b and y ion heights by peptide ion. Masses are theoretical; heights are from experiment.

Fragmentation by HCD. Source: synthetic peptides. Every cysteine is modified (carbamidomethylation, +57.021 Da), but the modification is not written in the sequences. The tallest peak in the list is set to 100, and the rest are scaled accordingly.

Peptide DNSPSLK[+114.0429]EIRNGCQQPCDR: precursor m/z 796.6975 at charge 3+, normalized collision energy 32
  175.1190 / 17 y1
  230.0771 / 33 b2
  317.1092 / 10 b3
  547.2293 / 23 y4
  645.7750 / 8 y10(2+)
  675.2879 / 3 y5
  702.3170 / 23 y11(2+)
  766.8383 / 37 y12(2+)
  803.3464 / 5 y6
  887.9072 / 44 y13(2+)
  944.4493 / 24 y14(2+)
  987.9653 / 45 y15(2+)
  1020.3986 / 4 y8
  1036.4917 / 100 y16(2+)
  1080.0077 / 23 y17(2+)
  1134.4415 / 4 y9

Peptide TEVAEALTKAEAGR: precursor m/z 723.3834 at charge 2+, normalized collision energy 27
  175.1190 / 25 y1
  231.0975 / 97 b2
  232.1404 / 10 y2
  303.1775 / 30 y3
  330.1660 / 40 b3
  401.2031 / 27 b4
  432.2201 / 11 y4
  503.2572 / 51 y5
  523.2855 / 19 y10(2+)
  530.2457 / 15 b5
  558.8040 / 48 y11(2+)
  601.2828 / 29 b6
  608.3383 / 100 y12(2+)
  631.3522 / 29 y6
  672.8595 / 16 y13(2+)
  714.3668 / 40 b7
  732.3999 / 81 y7
  845.4839 / 50 y8
  916.5211 / 70 y9
  1045.5636 / 46 y10
  1116.6007 / 57 y11
  1143.5892 / 11 b11
  1215.6692 / 19 y12

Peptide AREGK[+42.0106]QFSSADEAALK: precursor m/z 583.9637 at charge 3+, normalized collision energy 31
  147.1128 / 9 y1
  228.1455 / 7 b2
  260.1969 / 9 y2
  292.6612 / 29 b5(2+)
  331.2340 / 13 y3
  356.6905 / 33 b6(2+)
  357.1881 / 10 b3
  402.2711 / 13 y4
  402.7085 / 2 y8(2+)
  414.2096 / 5 b4
  430.2247 / 19 b7(2+)
  473.7407 / 11 b8(2+)
  531.3137 / 18 y5
  584.3151 / 76 b5
  646.3406 / 38 y6
  712.3737 / 100 b6
  717.3777 / 45 y7
  804.4098 / 80 y8
  859.4421 / 18 b7
  891.4418 / 82 y9
  946.4741 / 6 b8
  1033.5061 / 2 b9
  1038.5103 / 27 y10
  1166.5688 / 1 y11

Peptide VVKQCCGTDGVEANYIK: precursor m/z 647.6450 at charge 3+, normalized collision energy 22
  147.1128 / 7 y1
  199.1441 / 26 b2
  260.1969 / 4 y2
  327.2391 / 1 b3
  369.1951 / 2 y6(2+)
  388.1831 / 5 b6(2+)
  418.7292 / 4 y7(2+)
  455.2976 / 3 b4
  467.2177 / 13 b8(2+)
  504.7535 / 5 y9(2+)
  524.7311 / 31 b9(2+)
  537.3031 / 7 y4
  553.2419 / 17 b10(2+)
  555.2773 / 4 y10(2+)
  583.7880 / 3 y11(2+)
  602.7761 / 27 b11(2+)
  608.3402 / 23 y5
  615.3283 / 6 b5
  663.8033 / 4 y12(2+)
  667.2974 / 14 b12(2+)
  702.8159 / 1 b13(2+)
  737.3828 / 72 y6
  743.8187 / 4 y13(2+)
  759.8374 / 1 b14(2+)
  775.3589 / 3 b6
  807.8480 / 7 y14(2+)
  832.3804 / 3 b7
  836.4512 / 10 y7
  841.3691 / 5 b15(2+)
  871.8954 / 100 y15(2+)
  893.4727 / 29 y8
  897.9111 / 5 b16(2+)
  921.4297 / 14 y16(2+)
  933.4281 / 5 b8
  1008.4996 / 24 y9
  1048.4551 / 4 b9
  1105.4764 / 7 b10
  1109.5474 / 3 y10
  1166.5688 / 5 y11

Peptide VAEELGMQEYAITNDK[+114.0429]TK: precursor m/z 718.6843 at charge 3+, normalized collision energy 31
  147.1128 / 9 y1
  171.1128 / 23 b2
  300.1554 / 10 b3
  410.7116 / 4 y6(2+)
  429.1980 / 12 b4
  490.2984 / 6 y3
  542.2820 / 3 b5
  599.3035 / 4 b6
  605.3253 / 11 y4
  719.3682 / 100 y5
  820.4159 / 51 y6
  863.4274 / 8 y14(2+)
  933.5000 / 28 y7
  987.4452 / 11 b9
  992.4700 / 5 y16(2+)
  1004.5371 / 26 y8
  1150.5085 / 6 b10
  1167.6005 / 17 y9
  1296.6431 / 8 y10
  1424.7015 / 4 y11

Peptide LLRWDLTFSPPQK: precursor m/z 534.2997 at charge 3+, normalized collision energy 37
  147.1128 / 4 y1
  227.1754 / 3 b2
  235.1421 / 7 y4(2+)
  275.1714 / 4 y2
  278.6581 / 1 y5(2+)
  342.6950 / 6 b5(2+)
  372.2242 / 38 y3
  383.2765 / 8 b3
  449.7609 / 2 b7(2+)
  469.2769 / 100 y4
  556.3090 / 37 y5
  569.3558 / 3 b4
  684.3828 / 91 b5
  687.8619 / 2 y11(2+)
  703.3774 / 19 y6
  744.4039 / 2 y12(2+)
  797.4669 / 26 b6
  804.4250 / 10 y7
  898.5145 / 14 b7
  1045.5829 / 3 b8

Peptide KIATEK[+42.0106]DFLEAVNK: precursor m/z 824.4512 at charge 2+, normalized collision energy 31
  147.1128 / 23 y1
  242.1863 / 12 b2
  261.1557 / 85 y2
  313.2234 / 11 b3
  360.2242 / 21 y3
  414.2711 / 3 b4
  431.2613 / 44 y4
  488.2609 / 7 b8(2+)
  543.3137 / 8 b5
  544.8030 / 3 b9(2+)
  560.3038 / 24 y5
  609.3243 / 9 b10(2+)
  644.8428 / 3 b11(2+)
  673.3879 / 11 y6
  703.8618 / 45 y12(2+)
  713.4192 / 8 b6
  760.4037 / 1 y13(2+)
  820.4564 / 13 y7
  828.4462 / 21 b7
  935.4833 / 21 y8
  975.5146 / 24 b8
  1088.5986 / 21 b9
  1105.5887 / 17 y9
  1217.6412 / 17 b10
  1234.6313 / 13 y10
  1288.6783 / 23 b11
  1335.6791 / 15 y11
  1387.7467 / 11 b12
  1406.7162 / 100 y12
  1519.8003 / 9 y13

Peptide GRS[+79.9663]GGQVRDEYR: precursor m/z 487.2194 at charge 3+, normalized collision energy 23
  175.1190 / 5 y1
  214.1299 / 6 b2
  338.1823 / 58 y2
  381.1282 / 9 b3
  419.2143 / 6 y6(2+)
  439.7032 / 3 b8(2+)
  467.2249 / 9 y3
  483.2436 / 4 y7(2+)
  497.2167 / 20 b9(2+)
  511.7543 / 3 y8(2+)
  540.2651 / 27 y9(2+)
  561.7380 / 100 b10(2+)
  582.2518 / 5 y4
  623.2297 / 4 b6
  623.7642 / 13 y10(2+)
  643.2697 / 9 b11(2+)

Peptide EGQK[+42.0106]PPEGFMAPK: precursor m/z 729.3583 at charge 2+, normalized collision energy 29
  147.1128 / 2 y1
  244.1656 / 9 y2
  315.1299 / 5 b3
  315.2027 / 3 y3
  446.2432 / 1 y4
  485.2354 / 14 b4
  487.2442 / 14 y9(2+)
  572.2970 / 6 y10(2+)
  650.3331 / 3 y6
  876.4284 / 12 y8
  973.4811 / 100 y9
  1143.5867 / 7 y10

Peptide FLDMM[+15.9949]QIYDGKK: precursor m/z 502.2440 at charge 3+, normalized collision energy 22
  147.1128 / 1 y1
  261.1598 / 13 b2
  305.6634 / 1 y5(2+)
  332.2292 / 2 y3
  376.1867 / 2 b3
  447.2562 / 3 y4
  499.7524 / 4 y8(2+)
  565.2726 / 7 y9(2+)
  610.3195 / 17 y5
  622.7861 / 100 y10(2+)
  654.2626 / 2 b5
  679.3282 / 27 y11(2+)
  723.4036 / 3 y6
  782.3212 / 6 b6
  851.4622 / 2 y7